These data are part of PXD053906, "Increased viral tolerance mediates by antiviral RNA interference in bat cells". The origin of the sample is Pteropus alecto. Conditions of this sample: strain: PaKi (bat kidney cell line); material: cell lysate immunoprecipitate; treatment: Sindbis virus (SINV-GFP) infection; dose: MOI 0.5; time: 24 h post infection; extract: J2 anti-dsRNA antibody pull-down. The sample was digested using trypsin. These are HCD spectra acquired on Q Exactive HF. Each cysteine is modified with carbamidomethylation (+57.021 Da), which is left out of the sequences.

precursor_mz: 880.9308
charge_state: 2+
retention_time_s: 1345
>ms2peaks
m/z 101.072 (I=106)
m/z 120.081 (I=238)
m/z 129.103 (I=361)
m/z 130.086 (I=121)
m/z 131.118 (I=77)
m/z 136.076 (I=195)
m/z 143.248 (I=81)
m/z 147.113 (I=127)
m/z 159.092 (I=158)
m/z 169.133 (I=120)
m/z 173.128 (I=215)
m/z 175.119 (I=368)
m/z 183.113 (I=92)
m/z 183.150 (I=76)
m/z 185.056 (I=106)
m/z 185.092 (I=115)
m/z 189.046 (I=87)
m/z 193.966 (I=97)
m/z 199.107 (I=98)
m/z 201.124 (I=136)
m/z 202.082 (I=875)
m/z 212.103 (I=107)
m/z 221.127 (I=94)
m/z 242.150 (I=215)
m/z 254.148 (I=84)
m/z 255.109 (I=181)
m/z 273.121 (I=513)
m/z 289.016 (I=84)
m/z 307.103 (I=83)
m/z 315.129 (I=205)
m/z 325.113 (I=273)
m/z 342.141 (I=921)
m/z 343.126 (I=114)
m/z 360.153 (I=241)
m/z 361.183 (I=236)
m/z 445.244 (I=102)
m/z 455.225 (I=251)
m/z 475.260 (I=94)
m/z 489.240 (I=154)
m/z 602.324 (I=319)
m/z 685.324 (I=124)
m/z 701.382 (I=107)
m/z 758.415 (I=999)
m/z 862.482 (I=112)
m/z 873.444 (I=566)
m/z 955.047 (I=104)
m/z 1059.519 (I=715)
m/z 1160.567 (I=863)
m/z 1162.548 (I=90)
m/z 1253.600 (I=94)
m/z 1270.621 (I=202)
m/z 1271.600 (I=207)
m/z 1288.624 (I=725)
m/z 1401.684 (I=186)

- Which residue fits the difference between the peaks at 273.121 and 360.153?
  gap=87.032; residue=serine (S); residue mass=87.032

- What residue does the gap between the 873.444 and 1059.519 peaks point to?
  The two peaks differ by 186.075; this matches tryptophan (W), residue mass 186.079.

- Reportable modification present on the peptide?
  No reportable modification.

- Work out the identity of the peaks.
  175.119,y1
361.183,y3
489.240,y4
602.324,y5
758.415,y7
873.444,y8
1059.519,y9
1160.567,y10
1288.624,y11
202.082,b2
273.121,b3
360.153,b4
1270.621,y11-H2O
1271.600,y11-NH3
185.056,b2-NH3
255.109,b3-H2O
342.141,b4-H2O
343.126,b4-NH3
455.225,b5-H2O
685.324,b7-NH3
173.128,SI-CO internal
183.113,SI-H2O internal
201.124,SI internal
242.150,IQ internal
315.129,QGE internal
101.072,imm Q
159.092,imm W

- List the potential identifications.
  - SNASIQTWDGVLQGER: 99%

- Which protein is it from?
  Double-stranded RNA-specific editase 1 (PAL_GLEAN10002950, L5JX02), residues 412 to 427.

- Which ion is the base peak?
  m/z 758.415 = y7; the last 7 residues (GVLQGER), charge 1+.